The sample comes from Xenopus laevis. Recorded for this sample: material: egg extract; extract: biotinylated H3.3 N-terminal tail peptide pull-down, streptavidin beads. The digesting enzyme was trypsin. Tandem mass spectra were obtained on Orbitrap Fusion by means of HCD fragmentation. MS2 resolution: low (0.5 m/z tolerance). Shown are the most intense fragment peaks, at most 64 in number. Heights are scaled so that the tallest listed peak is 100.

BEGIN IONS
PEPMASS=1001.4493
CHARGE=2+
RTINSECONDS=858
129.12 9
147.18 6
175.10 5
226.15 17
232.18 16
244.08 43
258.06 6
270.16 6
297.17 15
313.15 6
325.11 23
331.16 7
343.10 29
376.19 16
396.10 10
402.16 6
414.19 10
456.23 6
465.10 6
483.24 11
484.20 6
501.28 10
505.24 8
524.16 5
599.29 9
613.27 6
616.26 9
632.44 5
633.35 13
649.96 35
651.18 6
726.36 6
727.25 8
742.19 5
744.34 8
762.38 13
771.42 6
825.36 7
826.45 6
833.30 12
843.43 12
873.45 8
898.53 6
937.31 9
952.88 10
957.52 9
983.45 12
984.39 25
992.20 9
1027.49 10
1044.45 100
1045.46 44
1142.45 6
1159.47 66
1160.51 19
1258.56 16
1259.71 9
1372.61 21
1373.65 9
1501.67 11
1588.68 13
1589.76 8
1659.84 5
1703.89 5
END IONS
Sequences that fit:
1. ENVASENVDPNAEQETQK: firm
Molecular formula: C80H128N24O36
Calculated monoisotopic mass: 2000.8923 Da
Intensity explained: 73%
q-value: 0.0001
Annotation: y1-H2O 129.12, y1 147.18, b2-H2O 226.15, b2 244.08, y2-NH3 258.06, b3-H2O 325.11, b3 343.10, y3 376.19, b4-H2O 396.10, b4 414.19, b5-H2O 483.24, b5 501.28, y4 505.24, b6-NH3 613.27, y5-NH3 616.26, y5 633.35, b7-H2O 726.36, b7-NH3 727.25, b7 744.34, y6 762.38, b8-H2O 825.36, y7 833.30, b8 843.43, p-H2O²⁺ 992.20, y9-NH3 or a10 1027.49, y9 1044.45, y9 13C 1045.46, y10-NH3 1142.45, y10 1159.47, y10 13C 1160.51, y11 1258.56, y11 13C 1259.71, y12 1372.61, y12 13C 1373.65, y13 1501.67, y14 1588.68, y14 13C 1589.76, y15 1659.84